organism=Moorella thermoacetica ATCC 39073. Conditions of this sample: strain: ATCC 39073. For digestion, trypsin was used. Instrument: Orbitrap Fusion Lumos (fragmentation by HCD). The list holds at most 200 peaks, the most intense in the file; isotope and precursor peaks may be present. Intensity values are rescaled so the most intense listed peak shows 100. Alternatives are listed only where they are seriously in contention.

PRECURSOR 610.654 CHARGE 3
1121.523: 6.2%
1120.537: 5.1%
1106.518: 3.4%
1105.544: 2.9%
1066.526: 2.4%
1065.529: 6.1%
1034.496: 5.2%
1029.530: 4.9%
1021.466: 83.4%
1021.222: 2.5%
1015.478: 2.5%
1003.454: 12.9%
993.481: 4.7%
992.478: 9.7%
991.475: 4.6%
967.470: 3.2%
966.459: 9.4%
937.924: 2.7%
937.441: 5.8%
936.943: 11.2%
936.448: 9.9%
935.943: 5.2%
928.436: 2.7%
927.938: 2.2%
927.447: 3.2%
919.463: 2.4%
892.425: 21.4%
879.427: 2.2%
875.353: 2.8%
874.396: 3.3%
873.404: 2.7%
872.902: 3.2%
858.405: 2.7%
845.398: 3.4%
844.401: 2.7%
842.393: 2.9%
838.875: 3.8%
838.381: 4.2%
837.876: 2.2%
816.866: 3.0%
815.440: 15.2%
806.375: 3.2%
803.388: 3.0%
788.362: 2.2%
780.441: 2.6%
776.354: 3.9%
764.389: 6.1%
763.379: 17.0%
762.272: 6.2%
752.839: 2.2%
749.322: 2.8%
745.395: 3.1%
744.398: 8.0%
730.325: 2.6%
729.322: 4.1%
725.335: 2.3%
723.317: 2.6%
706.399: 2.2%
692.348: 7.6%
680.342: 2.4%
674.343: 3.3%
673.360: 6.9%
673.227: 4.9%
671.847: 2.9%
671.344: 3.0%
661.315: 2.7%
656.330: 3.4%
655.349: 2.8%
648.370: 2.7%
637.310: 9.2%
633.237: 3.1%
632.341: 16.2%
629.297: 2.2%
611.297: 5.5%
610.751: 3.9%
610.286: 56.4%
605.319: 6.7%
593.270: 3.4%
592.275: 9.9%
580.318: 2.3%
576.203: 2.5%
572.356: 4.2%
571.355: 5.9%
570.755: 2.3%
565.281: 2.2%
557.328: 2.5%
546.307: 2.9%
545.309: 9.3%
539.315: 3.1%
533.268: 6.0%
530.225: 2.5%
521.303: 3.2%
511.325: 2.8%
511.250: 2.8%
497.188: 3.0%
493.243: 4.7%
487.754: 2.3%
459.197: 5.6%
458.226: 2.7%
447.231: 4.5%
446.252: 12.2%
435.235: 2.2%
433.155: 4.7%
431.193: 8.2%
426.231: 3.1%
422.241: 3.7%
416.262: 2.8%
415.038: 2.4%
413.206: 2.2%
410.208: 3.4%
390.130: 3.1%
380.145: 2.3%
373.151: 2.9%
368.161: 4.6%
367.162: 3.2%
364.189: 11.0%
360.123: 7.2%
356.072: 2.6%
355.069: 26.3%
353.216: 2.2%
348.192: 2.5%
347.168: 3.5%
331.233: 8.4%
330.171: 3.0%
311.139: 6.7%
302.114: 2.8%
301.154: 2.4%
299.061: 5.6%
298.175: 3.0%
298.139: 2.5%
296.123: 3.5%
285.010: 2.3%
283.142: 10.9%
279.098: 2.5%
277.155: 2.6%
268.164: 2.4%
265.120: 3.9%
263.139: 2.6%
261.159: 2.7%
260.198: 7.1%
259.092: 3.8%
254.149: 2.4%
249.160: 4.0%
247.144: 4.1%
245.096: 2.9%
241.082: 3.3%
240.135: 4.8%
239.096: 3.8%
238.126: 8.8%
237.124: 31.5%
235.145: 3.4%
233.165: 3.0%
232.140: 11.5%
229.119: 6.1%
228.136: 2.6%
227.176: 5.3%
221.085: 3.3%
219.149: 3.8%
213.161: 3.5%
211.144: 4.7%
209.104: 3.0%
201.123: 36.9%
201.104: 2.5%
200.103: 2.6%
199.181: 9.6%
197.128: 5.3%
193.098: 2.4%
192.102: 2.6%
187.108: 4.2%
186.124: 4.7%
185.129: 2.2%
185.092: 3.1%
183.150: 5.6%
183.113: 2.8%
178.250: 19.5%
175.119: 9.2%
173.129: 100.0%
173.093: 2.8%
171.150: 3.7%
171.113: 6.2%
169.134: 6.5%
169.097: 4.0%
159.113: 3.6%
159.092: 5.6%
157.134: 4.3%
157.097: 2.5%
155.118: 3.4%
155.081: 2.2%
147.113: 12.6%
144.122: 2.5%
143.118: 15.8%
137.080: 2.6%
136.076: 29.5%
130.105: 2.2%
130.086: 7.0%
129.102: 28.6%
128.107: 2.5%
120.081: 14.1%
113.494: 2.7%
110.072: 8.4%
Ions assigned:
- 175.119: y1
- 232.140: y2
- 347.168: y3
- 545.309: y5
- 673.360: y6
- 744.398: y7
- 815.440: y8
- 1029.530: y10
- 637.310: y12(2+)
- 171.113: b2
- 557.328: b6
- 656.330: y6-NH3
- 364.189: y7-NH3(2+)
- 605.319: y12-CH4SO(2+)
- 240.135: b3-H2O
- 426.231: b5-H2O
- 539.315: b6-H2O
- 143.118: a2
- 144.122: a2+i
- 546.307: y5+i
- 745.395: y7+i
Best match: LGSVSIPM(ox)DVAAQVVN(deam)GR
Confidence: 90%
Mods: oxidation on M8 and deamidation on N16 | Theoretical neutral mass: 1828.9353 Da | Backbone bonds with an ion: 10 of 17 | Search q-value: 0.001 | From protein: Copper amine oxidase-like protein (Moth_2343, Q2RG10) | Neutral mass: 1828.940 Da | Residues the ladder does not order: L1-G2, S3-I6, P7-M8, D9-V10